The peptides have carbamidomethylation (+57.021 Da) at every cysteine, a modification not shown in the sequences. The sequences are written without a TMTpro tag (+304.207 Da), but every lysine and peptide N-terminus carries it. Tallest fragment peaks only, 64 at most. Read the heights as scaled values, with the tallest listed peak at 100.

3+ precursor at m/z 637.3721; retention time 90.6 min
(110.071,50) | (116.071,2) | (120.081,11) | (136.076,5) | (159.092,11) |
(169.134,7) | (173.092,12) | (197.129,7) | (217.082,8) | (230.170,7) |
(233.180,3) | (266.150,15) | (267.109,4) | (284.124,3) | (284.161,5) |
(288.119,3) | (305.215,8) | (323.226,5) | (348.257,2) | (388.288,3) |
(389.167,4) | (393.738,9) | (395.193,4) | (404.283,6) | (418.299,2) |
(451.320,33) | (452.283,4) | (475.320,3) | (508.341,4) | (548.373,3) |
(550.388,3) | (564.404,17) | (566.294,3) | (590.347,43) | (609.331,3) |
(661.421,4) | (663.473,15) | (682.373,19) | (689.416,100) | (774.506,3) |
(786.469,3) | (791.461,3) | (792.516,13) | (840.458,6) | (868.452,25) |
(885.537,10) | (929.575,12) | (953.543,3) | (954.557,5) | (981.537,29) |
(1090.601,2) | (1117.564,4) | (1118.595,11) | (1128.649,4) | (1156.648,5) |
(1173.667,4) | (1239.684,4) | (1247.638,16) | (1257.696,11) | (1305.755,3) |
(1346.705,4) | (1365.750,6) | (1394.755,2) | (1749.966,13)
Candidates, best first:
1. FTEWLHEVLK | secure, 99%
Modified residues: only the fixed ones
Theoretical neutral mass: 1909.0959 Da
Error: -0.7 ppm
Bond coverage: 8 of 9
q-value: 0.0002
Protein match: Glutamine-rich 1 (Qrich1, A0A8I6AW46)
Protein positions: 578-587
Measured neutral mass: 1909.094 Da
Fragment annotation:
mz,ion
110.071,immonium H
120.081,immonium F
159.092,immonium W
267.109,int(HE)
305.215,intact tag
451.320,y1
452.283,b1
564.404,y2
663.473,y3
682.373,b3
774.506,y4-H2O
792.516,y4
840.458,a4
868.452,b4
929.575,y5
953.543,a5
981.537,b5
1090.601,a6
1118.595,b6
1247.638,b7
1346.705,b8

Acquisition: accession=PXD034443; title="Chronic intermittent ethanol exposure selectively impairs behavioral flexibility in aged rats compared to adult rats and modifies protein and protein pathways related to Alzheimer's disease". Species sampled: Rattus norvegicus. Conditions of this sample: material: hippocampus; time: young adult (8 weeks old at start); tmt mix: ethanol gavage and water gavage rats; fraction: 16. Enzyme: trypsin. The mass spectrometer used for acquisition was Q Exactive HF.